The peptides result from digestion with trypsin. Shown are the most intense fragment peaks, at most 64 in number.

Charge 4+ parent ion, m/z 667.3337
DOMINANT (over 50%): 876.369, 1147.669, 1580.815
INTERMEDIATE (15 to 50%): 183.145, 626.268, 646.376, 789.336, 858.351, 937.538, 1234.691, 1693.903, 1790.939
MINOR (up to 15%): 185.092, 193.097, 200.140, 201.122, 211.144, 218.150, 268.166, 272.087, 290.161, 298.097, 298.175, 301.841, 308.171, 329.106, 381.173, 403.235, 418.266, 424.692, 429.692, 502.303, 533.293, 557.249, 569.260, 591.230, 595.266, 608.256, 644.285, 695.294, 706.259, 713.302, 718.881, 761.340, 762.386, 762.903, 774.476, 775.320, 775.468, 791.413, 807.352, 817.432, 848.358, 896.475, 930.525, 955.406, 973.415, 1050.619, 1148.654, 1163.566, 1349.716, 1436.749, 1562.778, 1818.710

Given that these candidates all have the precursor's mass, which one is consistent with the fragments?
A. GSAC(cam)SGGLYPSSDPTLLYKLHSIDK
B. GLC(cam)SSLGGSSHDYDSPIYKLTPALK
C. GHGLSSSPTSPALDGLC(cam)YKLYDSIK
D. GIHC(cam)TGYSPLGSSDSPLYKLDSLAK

D fits best.

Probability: 99%
Annotation:
1580.815	y15
876.369	b8
1147.669	y10
858.351	b8-H2O
1234.691	y11
1790.939	y17
937.538	y8
789.336	b7
1693.903	y16
646.376	y6
626.268	b6
418.266	y4
774.476	y7
218.150	y2
211.144	internal-PL
973.415	b9
533.293	y5
1562.778	y15-H2O
761.340	a7
308.171	b3
290.161	b3-H2O
718.881	y13 2+
1050.619	y9
1349.716	y12
298.097	internal-HC(cam)
955.406	b9-H2O
268.166	internal-PLG
185.092	internal-SP
569.260	b5
200.140	y2-H2O
608.256	b6-H2O
1436.749	y13
502.303	internal-PLYK
201.122	y2-NH3
298.175	internal-SPL